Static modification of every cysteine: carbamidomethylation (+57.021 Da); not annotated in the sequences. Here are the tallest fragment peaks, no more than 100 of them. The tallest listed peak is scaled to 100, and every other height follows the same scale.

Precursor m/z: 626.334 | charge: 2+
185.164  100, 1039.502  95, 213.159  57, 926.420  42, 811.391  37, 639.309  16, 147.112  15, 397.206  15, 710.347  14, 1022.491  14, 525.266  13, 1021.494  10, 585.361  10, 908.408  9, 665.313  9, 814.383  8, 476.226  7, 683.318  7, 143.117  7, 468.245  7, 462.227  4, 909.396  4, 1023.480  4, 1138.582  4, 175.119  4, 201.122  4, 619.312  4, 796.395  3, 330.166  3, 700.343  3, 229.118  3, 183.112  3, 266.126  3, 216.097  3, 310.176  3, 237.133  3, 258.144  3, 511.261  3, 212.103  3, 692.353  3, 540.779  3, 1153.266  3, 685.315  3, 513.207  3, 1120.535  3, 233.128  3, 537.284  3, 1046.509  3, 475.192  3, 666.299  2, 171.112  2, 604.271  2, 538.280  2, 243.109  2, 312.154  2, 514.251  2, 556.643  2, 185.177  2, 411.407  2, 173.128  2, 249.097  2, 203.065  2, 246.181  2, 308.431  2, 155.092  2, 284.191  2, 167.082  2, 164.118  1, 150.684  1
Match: IVLDTANGASYK
Estimated confidence: very high
Molecular formula: C55H90N14O19 | Explained intensity: 74% | Bonds covered: 11 of 11 | Protein's organism: Bdellovibrio bacteriovorus
Annotation:
147.112: y1
185.164: a2
201.122: internal-LD-CO
213.159: b2
216.097: internal-GAS
229.118: internal-LD
243.109: internal-ANG
310.176: y2
312.154: internal-LDT-H2O
330.166: internal-LDT
397.206: y3
468.245: y4
525.266: y5
639.309: y6
710.347: y7
811.391: y8
908.408: y9-H2O
909.396: y9-NH3
926.420: y9
1021.494: y10-H2O
1039.502: y10
1138.582: y11

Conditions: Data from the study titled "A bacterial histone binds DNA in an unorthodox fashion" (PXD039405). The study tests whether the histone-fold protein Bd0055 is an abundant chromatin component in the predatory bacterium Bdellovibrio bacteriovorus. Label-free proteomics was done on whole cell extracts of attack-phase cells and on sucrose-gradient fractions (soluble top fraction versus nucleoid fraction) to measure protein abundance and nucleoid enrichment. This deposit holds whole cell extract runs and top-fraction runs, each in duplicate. Conditions of this sample: organism: Bdellovibrio bacteriovorus; material: cells; extract: whole cell extract; method: Q Exactive, HCD, 120 min gradient. The protease here was trypsin. The peptide ions were fragmented by HCD.